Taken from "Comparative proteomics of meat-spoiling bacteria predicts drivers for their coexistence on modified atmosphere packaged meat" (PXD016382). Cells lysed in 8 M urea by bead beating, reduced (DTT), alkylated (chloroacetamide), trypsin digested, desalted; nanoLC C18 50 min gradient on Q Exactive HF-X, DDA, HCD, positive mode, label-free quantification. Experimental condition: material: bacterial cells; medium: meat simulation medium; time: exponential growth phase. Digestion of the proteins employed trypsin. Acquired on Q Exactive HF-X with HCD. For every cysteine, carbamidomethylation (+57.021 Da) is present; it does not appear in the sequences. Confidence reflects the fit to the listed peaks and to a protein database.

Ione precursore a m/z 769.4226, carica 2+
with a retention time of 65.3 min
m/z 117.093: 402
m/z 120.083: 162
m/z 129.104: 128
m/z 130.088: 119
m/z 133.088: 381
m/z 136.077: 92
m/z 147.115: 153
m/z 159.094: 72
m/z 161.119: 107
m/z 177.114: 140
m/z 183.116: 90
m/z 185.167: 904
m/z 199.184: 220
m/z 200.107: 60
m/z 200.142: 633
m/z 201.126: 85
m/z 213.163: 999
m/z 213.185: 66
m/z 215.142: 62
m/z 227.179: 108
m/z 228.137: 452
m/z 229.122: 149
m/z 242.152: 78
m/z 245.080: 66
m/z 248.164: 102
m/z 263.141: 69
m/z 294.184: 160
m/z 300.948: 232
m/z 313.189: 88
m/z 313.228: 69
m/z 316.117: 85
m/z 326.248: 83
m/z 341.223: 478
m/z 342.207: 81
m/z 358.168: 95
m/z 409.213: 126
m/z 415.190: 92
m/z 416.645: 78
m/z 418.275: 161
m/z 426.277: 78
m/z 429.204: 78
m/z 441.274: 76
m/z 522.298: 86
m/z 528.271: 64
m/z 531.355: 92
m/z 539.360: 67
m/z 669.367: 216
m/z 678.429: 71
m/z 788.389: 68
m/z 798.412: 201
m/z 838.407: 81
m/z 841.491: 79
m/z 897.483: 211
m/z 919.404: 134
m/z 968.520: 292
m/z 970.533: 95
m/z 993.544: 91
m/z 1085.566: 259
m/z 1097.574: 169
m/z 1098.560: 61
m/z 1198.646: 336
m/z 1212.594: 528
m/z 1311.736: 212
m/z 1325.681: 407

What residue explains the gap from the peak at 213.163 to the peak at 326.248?
A gap of 113.085 fits leucine or isoleucine (L/I), residue mass 113.084.

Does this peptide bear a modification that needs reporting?
No, there is none to report.

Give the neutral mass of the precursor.
1536.831 Da = 2 × (m/z − 1.00728).

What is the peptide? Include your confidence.
VLIDEAVEFLDFK, 99%

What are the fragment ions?
213.163 b2, 185.167 a2, 1212.594 y10, 1325.681 y11, 968.520 y8, 199.184 int(LI-CO), 669.367 y5, 897.483 y7, 798.412 y6, 120.083 immonium F, 294.184 y2, 147.115 y1, 229.122 int(ID), 129.104 y1-H2O, 409.213 y3, 130.088 y1-NH3, 227.179 int(LI), 358.168 int(IDE), 415.190 int(DEAV), 522.298 y4, 201.126 int(ID-CO), 316.117 int(DEA), 326.248 b3, 342.207 int(LID), 429.204 int(IDEA), 441.274 b4, 245.080 int(DE)

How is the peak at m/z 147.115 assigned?
The peak at m/z 147.115 is y1: the last residue (K), charge 1+.